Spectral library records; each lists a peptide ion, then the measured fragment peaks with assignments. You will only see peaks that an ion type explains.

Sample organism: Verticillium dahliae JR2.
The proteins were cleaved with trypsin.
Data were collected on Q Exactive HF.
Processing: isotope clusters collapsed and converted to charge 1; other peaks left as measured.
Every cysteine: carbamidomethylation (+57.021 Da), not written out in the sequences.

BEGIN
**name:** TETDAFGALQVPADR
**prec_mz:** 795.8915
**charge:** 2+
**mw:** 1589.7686
mz | Height [%] | assignment
120.081 | 3 | imm F
169.097 | 1 | internal PA
175.119 | 29 | y1
203.103 | 24 | a2
213.087 | 5 | b2-H2O
217.081 | 9 | internal TD
231.097 | 36 | b2
242.150 | 3 | internal LQ
270.108 | 5 | internal TDA-H2O
276.134 | 4 | internal AFG
284.124 | 1 | internal PAD
288.119 | 16 | internal TDA
290.146 | 2 | y2
314.134 | 3 | b3-H2O
328.114 | 3 | internal ETD-H2O
332.144 | 8 | b3
346.126 | 1 | internal ETD
347.172 | 1 | internal AFGA
361.181 | 1 | y3
429.160 | 6 | b4-H2O
441.209 | 8 | y4-NH3
447.172 | 9 | b4
458.236 | 100 | y4
490.214 | 1 | a5
500.199 | 15 | b5-H2O
518.212 | 10 | b5
557.304 | 26 | y5
647.268 | 8 | b6-H2O
665.276 | 1 | b6
667.356 | 1 | y6-H2O
668.339 | 4 | y6-NH3
685.364 | 31 | y6
704.288 | 3 | b7-H2O
775.321 | 4 | b8-H2O
793.337 | 4 | b8
798.448 | 40 | y7
869.484 | 21 | y8
888.406 | 2 | b9-H2O
906.419 | 1 | b9
926.505 | 99 | y9
1073.573 | 58 | y10
1144.611 | 19 | y11
1259.628 | 14 | y12
1360.681 | 9 | y13
END
Match probability: 0.99

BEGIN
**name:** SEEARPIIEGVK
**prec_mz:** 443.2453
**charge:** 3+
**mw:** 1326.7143
mz | Height [%] | assignment
102.055 | 13 | imm E
129.102 | 37 | y1-H2O
130.086 | 33 | y1-NH3
147.113 | 58 | y1
183.149 | 5 | internal PI-CO
187.070 | 3 | internal EG
189.087 | 100 | a2
199.072 | 2 | b2-H2O
211.142 | 2 | internal PI
217.082 | 41 | b2
243.134 | 2 | internal IE
246.181 | 5 | y2
300.155 | 2 | internal IEG
303.203 | 24 | y3
357.187 | 6 | internal EAR
414.233 | 3 | y4-H2O
432.242 | 11 | y4
456.288 | 1 | y8 2+
545.328 | 8 | y5
547.327 | 11 | y10-H2O 2+
556.242 | 2 | b5-NH3
611.840 | 6 | y11-H2O 2+
755.468 | 14 | y7
982.604 | 37 | y9
1111.646 | 68 | y10
1240.690 | 18 | y11
END
Match probability: 0.99

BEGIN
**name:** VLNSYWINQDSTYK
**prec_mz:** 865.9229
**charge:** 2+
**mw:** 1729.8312
mz | Height [%] | assignment
129.102 | 6 | y1-H2O
130.087 | 4 | y1-NH3
136.076 | 18 | imm Y
147.113 | 8 | y1
159.092 | 12 | imm W
174.088 | 6 | internal NS-CO
184.072 | 5 | internal NS-H2O
185.165 | 47 | a2
200.139 | 2 | internal LN-CO
202.082 | 15 | internal NS
213.160 | 37 | b2
223.107 | 3 | internal SY-CO
228.135 | 10 | internal LN
243.108 | 3 | internal NQ
251.103 | 3 | internal SY
297.156 | 5 | internal LNS-H2O
310.176 | 10 | y2
315.166 | 7 | internal LNS
327.203 | 17 | b3
347.136 | 10 | internal NSY-H2O
358.135 | 3 | internal NQD
365.146 | 18 | internal NSY
396.225 | 11 | b4-H2O
411.224 | 9 | y3
414.235 | 9 | b4
437.181 | 6 | internal SYW
478.230 | 2 | internal LNSY
498.257 | 23 | y4
542.270 | 2 | internal WINQ
549.303 | 4 | a5
551.225 | 7 | internal NSYW
559.289 | 4 | b5-H2O
560.274 | 2 | b5-NH3
577.302 | 4 | b5
613.283 | 16 | y5
659.308 | 2 | y10 2+
723.328 | 2 | y6-H2O
724.321 | 5 | y6-NH3
741.343 | 15 | y6
745.362 | 2 | b6-H2O
746.351 | 2 | b6-NH3
837.369 | 2 | y7-H2O
838.359 | 9 | y7-NH3
855.385 | 73 | y7
857.414 | 2 | prec-NH3 2+
950.453 | 2 | y8-H2O
951.434 | 3 | y8-NH3
968.469 | 68 | y8
1137.521 | 9 | y9-NH3
1154.548 | 100 | y9
1317.614 | 29 | y10
1386.625 | 3 | y11-H2O
1404.644 | 25 | y11
1518.687 | 24 | y12
END
Match probability: 0.99